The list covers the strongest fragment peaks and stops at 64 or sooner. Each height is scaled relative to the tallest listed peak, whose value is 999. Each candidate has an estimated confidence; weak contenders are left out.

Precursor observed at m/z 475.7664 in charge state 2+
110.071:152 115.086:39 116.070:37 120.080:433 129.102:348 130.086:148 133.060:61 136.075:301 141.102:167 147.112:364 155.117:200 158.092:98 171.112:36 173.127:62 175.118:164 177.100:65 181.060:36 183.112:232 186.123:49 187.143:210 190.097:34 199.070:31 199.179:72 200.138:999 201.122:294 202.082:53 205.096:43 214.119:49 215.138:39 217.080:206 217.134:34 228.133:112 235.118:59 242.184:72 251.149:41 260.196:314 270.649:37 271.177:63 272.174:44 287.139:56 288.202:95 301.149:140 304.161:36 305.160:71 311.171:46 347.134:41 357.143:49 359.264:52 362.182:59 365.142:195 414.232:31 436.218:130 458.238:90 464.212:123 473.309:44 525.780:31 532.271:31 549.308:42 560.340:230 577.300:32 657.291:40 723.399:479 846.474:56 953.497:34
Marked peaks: 147.112 y1 +K | 260.196 y2 +L | 359.264 y3 +V | 473.309 y4 +N | 560.340 y5 +S | 723.399 y6 +Y | 228.133 b2 +NI | 129.102 y1-H2O | 130.086 y1-NH3 | 242.184 y2-H2O | 200.138 a2 | 301.149 int(SNV) | 347.134 int(YSN-H2O) | 365.142 int(YSN) | 414.232 int(SNVL) | 464.212 int(YSNV) | 136.075 immonium Y
Putative peptide: NIYSNVLK, probability 99%
Modifications: none
Chemical formula: C43H71N11O13
Theoretical neutral mass: 949.5233 Da
Precursor mass error: -5.3 ppm
Intensity explained: 50%
Bond coverage: 6 of 7
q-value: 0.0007
Precursor neutral mass: 949.518 Da
Residues the ladder does not order: N1-I2

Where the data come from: Peptides were produced with trypsin as the protease. Instrument used: Orbitrap Exploris 480. Fragmentation used: HCD.